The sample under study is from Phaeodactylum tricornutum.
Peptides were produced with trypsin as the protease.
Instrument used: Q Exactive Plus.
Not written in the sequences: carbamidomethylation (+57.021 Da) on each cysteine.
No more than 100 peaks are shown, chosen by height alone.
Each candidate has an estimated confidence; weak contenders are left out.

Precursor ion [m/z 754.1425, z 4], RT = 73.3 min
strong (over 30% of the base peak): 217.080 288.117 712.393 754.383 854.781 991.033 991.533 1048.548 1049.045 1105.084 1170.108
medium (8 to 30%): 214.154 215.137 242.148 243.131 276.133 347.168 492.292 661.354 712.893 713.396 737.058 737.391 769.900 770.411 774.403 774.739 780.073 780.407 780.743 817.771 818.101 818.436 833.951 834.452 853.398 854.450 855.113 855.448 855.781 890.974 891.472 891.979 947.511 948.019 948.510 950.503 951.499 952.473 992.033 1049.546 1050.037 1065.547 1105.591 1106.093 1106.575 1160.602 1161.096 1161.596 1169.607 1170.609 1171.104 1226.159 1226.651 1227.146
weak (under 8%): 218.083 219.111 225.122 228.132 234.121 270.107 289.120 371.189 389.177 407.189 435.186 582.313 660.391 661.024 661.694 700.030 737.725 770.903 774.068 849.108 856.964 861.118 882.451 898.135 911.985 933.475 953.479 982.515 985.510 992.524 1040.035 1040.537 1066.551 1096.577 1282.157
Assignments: y(8) at 950.50, y(10)++ at 582.31, y(12)++ at 712.39, y(13)++ at 769.90, y(14)++ at 833.95, y(15)++ at 890.97, y(16)++ at 947.51, y(17)++ at 991.03, y(17)+++ at 661.02, y(18)++ at 1048.55, y(19)++ at 1105.08, y(19)+++ at 737.06, y(20)++ at 1169.61, y(20)+++ at 780.07, y(21)++ at 1226.16, y(21)+++ at 817.77, b(2) at 217.08, b(3) at 288.12, b(4) at 435.19, y(8)-NH3 at 933.48, y(15)-NH3++ at 882.45, y(17)-NH3++ at 982.52, y(18)-NH3++ at 1040.04, y(19)-NH3++ at 1096.58, y(20)-H2O++ at 1160.60, b(3)-H2O at 270.11, a(4) at 407.19, int. QI-CO at 214.15, int. IE-CO at 215.14, int. AF at 219.11, int. IE-H2O at 225.12, int. LN at 228.13, int. QI at 242.15, int. IE at 243.13, int. FQ at 276.13, int. AFQ at 347.17, int. QIE at 371.19, b(2) 13C at 218.08, b(3) 13C at 289.12, y(17)+++ 13C at 661.35, y(17)+++ 13C2 at 661.69, y(12)++ 13C at 712.89, y(12)++ 13C2 at 713.40, y(19)+++ 13C at 737.39, y(19)+++ 13C2 at 737.73, y(20)+++ 13C at 780.41, y(20)+++ 13C2 at 780.74, y(21)+++ 13C at 818.10, y(21)+++ 13C2 at 818.44, y(14)++ 13C at 834.45, y(15)++ 13C at 891.47, y(15)++ 13C2 at 891.98, y(16)++ 13C at 948.02, y(8) 13C at 951.50, y(17)++ 13C at 991.53, y(17)++ 13C2 at 992.03, y(18)-NH3++ 13C at 1040.54, y(18)++ 13C at 1049.05, y(18)++ 13C2 at 1049.55, y(19)++ 13C at 1105.59, y(19)++ 13C2 at 1106.09, y(20)-H2O++ 13C at 1161.10, y(20)-H2O++ 13C2 at 1161.60, y(20)++ 13C at 1170.11, y(20)++ 13C2 at 1170.61, y(20)++ 13C3 at 1171.10, y(21)++ 13C at 1226.65, y(21)++ 13C2 at 1227.15
Candidate: TDAFQIELDSLNKDFIGRPSPIFYAR
Posterior probability: 99%
Theoretical neutral mass: 3012.5345 Da | Explained intensity: 74% | Bonds covered: 15 of 25 | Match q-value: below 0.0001 | Taxon: Phaeodactylum tricornutum | Residues the ladder does not order: T1-D2, F15-I16, G17-R18, P19-R26